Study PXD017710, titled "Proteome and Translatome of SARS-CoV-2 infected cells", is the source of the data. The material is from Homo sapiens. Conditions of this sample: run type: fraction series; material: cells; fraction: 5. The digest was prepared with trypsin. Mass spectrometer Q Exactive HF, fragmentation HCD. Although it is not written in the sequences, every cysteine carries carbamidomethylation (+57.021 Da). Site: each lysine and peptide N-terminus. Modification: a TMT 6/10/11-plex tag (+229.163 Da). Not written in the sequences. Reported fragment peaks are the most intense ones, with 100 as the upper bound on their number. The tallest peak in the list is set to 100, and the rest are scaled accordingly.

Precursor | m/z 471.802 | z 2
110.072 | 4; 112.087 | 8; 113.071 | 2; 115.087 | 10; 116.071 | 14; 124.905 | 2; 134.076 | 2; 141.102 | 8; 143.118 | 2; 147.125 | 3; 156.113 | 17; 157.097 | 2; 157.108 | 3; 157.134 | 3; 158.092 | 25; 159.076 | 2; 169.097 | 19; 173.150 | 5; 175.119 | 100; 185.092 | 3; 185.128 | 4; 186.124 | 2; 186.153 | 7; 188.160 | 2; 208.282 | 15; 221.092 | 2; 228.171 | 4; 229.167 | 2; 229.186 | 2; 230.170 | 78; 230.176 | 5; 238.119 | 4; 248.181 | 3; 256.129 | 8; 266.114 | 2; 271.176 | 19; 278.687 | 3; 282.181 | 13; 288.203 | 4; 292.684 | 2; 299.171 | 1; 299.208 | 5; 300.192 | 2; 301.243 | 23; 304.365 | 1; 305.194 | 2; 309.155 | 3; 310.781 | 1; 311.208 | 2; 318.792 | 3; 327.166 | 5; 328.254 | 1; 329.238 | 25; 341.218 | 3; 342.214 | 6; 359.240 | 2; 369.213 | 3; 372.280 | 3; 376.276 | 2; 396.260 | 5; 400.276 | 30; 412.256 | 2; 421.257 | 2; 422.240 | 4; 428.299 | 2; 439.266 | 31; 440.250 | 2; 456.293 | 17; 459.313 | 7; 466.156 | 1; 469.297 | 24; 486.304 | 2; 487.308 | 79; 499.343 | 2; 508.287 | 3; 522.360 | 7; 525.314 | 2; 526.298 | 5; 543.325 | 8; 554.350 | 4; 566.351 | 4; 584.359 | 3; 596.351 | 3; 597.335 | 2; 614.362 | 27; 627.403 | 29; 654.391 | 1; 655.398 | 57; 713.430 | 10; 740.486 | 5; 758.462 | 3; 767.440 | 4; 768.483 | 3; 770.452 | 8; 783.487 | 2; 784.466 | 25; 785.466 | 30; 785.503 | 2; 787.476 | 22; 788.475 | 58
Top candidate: VASPALR
Conf.: high, 99%
Mods: only the fixed ones; Theoretical neutral mass: 941.5861 Da; Intensity explained: 68%; Bonds covered: 6 of 6; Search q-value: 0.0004; Species: Homo sapiens; Measured neutral mass: 941.589 Da; Order not shown by the fragments: none
Labelled peaks: y1 (175.119), b3 (487.308), tag ion (230.170), b5 (655.398), y4-NH3 (439.266), b2 (400.276), a5 (627.403), y6 (614.362), y1-NH3 (158.092), b1 (329.238), b3-H2O (469.297), a1 (301.243), y2-NH3 (271.176), int(PA) (169.097), y4 (456.293), int(PAL) (282.181), y5 (543.325), R-NH3 immonium (112.087), int(ASP) (256.129), int(PA-CO) (141.102), a3 (459.313), y3-NH3 (342.214), a6 (740.486), y5-NH3 (526.298), int(ASPA) (327.166), int(AL) (185.128), b4-H2O (566.351), y2 (288.203), int(ASP-H2O) (238.119), y1-H2O (157.108), b6 (768.483), int(AL-CO) (157.134), b4 (584.359), int(SP) (185.092), a2 (372.280), int(SPAL) (369.213), y6-H2O (596.351), int(SP-CO) (157.097), int(AS) (159.076), y3 (359.240), y6-NH3 (597.335), y5-H2O (525.314), y6-NH3^2 (299.171)